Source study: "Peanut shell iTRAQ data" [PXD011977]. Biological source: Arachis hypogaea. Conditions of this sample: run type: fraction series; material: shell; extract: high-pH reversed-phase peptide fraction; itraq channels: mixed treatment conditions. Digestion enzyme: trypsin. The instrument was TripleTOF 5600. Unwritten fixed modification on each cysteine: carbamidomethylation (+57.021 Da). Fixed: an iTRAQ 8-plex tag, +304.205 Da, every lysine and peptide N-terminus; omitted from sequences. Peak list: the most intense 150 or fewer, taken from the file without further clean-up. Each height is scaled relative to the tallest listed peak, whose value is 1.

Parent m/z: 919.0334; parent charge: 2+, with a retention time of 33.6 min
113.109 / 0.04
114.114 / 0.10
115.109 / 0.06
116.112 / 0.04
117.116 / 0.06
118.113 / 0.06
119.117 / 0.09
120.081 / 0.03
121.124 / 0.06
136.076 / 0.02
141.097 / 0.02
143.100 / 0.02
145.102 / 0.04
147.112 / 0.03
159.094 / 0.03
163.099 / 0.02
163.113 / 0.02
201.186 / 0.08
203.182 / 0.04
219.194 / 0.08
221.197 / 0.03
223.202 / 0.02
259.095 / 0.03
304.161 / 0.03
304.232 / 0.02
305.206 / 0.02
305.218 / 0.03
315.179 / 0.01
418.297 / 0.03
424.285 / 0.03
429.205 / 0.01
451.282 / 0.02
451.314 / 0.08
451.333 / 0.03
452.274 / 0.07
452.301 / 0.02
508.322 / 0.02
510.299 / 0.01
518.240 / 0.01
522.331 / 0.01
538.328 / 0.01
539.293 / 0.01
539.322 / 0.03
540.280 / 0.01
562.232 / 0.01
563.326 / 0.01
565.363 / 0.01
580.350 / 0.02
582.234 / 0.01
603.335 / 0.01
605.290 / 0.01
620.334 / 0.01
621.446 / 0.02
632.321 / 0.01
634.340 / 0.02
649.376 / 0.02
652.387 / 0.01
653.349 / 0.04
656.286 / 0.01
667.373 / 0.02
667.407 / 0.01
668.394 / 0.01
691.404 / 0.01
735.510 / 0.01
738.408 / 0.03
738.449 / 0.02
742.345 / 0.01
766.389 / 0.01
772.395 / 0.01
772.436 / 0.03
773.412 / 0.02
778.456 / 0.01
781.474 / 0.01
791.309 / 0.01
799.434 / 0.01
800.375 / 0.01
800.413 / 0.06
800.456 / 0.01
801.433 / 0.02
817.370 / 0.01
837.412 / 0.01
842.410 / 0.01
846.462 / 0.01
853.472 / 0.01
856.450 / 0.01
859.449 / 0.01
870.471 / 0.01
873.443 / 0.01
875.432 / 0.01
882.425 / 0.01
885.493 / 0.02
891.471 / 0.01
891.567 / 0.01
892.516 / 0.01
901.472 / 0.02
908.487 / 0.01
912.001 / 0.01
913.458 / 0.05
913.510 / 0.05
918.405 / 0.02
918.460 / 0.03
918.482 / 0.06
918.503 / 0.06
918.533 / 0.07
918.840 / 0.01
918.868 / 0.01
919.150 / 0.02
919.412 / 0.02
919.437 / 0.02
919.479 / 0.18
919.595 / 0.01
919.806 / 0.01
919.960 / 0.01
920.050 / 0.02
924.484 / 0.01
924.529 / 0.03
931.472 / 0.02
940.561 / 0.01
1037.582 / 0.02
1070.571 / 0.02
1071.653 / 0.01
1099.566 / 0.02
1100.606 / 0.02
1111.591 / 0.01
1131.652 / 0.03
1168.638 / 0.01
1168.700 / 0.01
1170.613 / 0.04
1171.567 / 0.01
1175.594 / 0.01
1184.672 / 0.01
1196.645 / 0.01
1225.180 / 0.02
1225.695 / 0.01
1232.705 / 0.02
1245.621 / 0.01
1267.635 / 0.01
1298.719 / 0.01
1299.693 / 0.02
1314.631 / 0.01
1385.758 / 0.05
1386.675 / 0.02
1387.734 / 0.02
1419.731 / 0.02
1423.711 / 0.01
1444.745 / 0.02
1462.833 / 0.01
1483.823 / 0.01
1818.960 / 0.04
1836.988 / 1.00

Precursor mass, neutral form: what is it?
Applying (m/z − 1.00728) × 2 yields 1836.052 Da.

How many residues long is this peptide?
Its length is 11 residues.

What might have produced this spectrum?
{"FSGGFIWASEK": "high"}

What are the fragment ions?
113.11: reporter; 114.11: reporter; 115.11: reporter; 116.11: reporter; 117.12: reporter; 118.11: reporter; 119.12: reporter; 159.09: imm W; 424.29: a1; 451.31: y1; 452.27: b1; 510.30: y6-H2O(2+); 539.32: b2; 563.33: y2-NH3; 580.35: y2; 649.38: y3-H2O; 653.35: b4; 667.37: y3; 738.41: y4; 800.41: b5; 913.51: b6; 924.48: y5; 1037.58: y6; 1099.57: b7; 1170.61: b8; 1184.67: y7; 1298.72: y9; 1385.76: y10; 1386.68: b10; 1836.99: precursor

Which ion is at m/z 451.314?
m/z 451.314 is y1: the last residue (K), charge 1+.